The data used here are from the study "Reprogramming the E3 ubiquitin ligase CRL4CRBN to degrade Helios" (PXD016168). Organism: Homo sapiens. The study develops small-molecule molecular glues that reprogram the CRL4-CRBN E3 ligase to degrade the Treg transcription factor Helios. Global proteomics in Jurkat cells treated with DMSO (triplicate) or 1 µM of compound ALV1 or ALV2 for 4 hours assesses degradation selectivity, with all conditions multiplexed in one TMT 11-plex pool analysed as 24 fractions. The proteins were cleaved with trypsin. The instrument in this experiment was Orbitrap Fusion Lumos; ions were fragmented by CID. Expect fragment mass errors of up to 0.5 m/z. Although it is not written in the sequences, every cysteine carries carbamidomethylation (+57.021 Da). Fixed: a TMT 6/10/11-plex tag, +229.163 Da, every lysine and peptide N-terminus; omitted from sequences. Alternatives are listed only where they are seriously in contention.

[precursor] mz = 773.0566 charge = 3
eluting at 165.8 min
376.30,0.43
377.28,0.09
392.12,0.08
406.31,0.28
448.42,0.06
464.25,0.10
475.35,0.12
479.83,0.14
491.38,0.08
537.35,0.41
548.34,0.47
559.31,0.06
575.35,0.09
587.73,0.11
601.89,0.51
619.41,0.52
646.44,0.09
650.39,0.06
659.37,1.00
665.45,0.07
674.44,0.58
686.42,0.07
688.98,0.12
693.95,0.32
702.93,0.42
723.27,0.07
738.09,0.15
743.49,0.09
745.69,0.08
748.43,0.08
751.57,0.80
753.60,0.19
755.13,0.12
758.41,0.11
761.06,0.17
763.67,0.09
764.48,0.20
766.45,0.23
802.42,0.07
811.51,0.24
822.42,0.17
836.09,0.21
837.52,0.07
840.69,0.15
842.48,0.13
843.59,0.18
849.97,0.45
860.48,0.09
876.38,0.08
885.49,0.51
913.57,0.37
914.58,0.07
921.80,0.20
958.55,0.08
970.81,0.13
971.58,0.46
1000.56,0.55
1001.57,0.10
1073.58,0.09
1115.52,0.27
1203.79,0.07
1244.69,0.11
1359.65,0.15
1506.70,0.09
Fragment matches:
- 376.30: y1 +K
- 491.38: y2 +D
- 548.34: y3 +G
- 619.41: y4 +A
- 766.45: y5 +F
- 913.57: y6 +F
- 1000.56: y7 +S
- 1115.52: y8 +N[Deamidated]
- 1244.69: y9 +E
- 1359.65: y10 +D
- 1506.70: y11 +F
- 822.42: y12++ +H
- 464.25: b2 +SF
- 674.44: b4 +PL
- 811.51: b5 +H
- 406.31: b5++
- 958.55: b6 +F
- 479.83: b6++
- 1073.58: b7 +D
- 537.35: b7++
- 601.89: b8++ +E
- 659.37: b9++ +N[Deamidated]
- 702.93: b10++ +S
- 849.97: b12++ +FF
- 885.49: b13++ +A
- 971.58: b15++ +GD
- 748.43: y5-H2O
- 650.39: b9-H2O++
- 693.95: b10-H2O++
- 876.38: b13-H2O++
- 646.44: a4
- 377.28: y1 M+1
- 914.58: y6 M+1
- 1001.57: y7 M+1
Ranking:
1) SFPLHFDEN[Deamidated]SFFAGDK (confidence 0.98)
Molecular formula: C103[13C]8H155N21[15N]2O31
Calculated monoisotopic mass: 2316.1468 Da
Precursor mass error: +0.5 ppm
Matched intensity: 70%
Bonds covered: 13 of 15
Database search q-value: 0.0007
Protein: ERO1-like protein alpha (ERO1A, Q96HE7)
Location: 353-368
Precursor neutral mass: 2316.148 Da
Order taken from the database: S1-F2, P3-L4